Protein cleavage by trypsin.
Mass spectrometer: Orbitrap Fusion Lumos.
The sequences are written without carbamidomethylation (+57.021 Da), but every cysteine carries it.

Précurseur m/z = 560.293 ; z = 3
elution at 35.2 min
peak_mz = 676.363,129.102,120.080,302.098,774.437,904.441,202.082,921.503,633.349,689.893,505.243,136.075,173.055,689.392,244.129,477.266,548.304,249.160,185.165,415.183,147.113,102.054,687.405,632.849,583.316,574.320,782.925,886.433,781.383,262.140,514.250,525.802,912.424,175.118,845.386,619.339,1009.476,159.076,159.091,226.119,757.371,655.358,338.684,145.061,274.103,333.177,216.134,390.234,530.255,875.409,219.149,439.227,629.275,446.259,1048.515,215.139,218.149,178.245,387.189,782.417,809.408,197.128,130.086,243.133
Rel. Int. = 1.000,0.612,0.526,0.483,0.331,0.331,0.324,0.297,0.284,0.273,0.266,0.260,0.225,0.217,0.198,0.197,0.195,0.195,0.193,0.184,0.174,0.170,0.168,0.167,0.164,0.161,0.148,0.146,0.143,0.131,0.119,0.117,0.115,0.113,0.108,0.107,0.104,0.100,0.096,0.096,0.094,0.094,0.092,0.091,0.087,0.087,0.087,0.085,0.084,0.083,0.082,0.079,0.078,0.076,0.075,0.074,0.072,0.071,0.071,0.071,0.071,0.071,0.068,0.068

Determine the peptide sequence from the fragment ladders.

The precursor ion (m/z 560.293, charge 3+) has a neutral mass of 1677.857 Da.

In the y series, reading runs from the C-terminus and begins at water plus a proton (19.018):
y1 147.113: +128.095 = K
y2 262.140: +115.027 = D
y3 390.234: +128.094 = K
y4 477.266: +87.032 = S
y5 548.304: +71.038 = A
y6 619.339: +71.035 = A
y7 676.363: +57.024 = G
Intact peptide (MH+) less the final y ion: 1002.50 = an open gap

Series: b; read from: N-terminus; start: a proton (1.007):
b2 173.055: +172.048 = a gap that may be D + G (this step gives no order)
b3 302.098: +129.043 = E
b4 415.183: +113.085 = L/I
b5 514.250: +99.067 = V
b6 629.275: +115.025 = D
b7 757.371: +128.096 = K
b8 904.441: +147.070 = F

Joining the ladders at b 904.441 and y 676.363: 99.07 = V

Combined: <gap 172.048>ELVDKFVGAASKDK. These steps give only the mass of each gap. Mass does not tell L from I, so L stands for either.

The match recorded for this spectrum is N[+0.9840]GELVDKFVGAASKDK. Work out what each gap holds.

172.048 = N[+0.9840]G (calculated 172.048)
Whole peptide: calculated 1677.857 Da, measured 1677.857.

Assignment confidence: near certain
Matched peaks: 676.363 -> y7, 129.102 -> y1-H2O, 120.080 -> imm F, 302.098 -> b3, 904.441 -> b8, 689.893 -> y13²⁺ isotope, 173.055 -> b2, 689.392 -> y13²⁺, 244.129 -> y2-H2O, 477.266 -> y4, 548.304 -> y5, 415.183 -> b4, 147.113 -> y1, 102.054 -> imm E, 632.849 -> y12²⁺, 583.316 -> y11²⁺, 886.433 -> b8-H2O, 262.140 -> y2, 514.250 -> b5, 525.802 -> y10²⁺, 619.339 -> y6, 159.076 -> internal-AS, 757.371 -> b7, 338.684 -> y7²⁺, 145.061 -> a2, 274.103 -> a3, 216.134 -> internal-SK, 390.234 -> y3, 629.275 -> b6, 215.139 -> internal-EL-CO, 387.189 -> a4, 782.417 -> y15²⁺, 130.086 -> y1-NH3, 243.133 -> internal-EL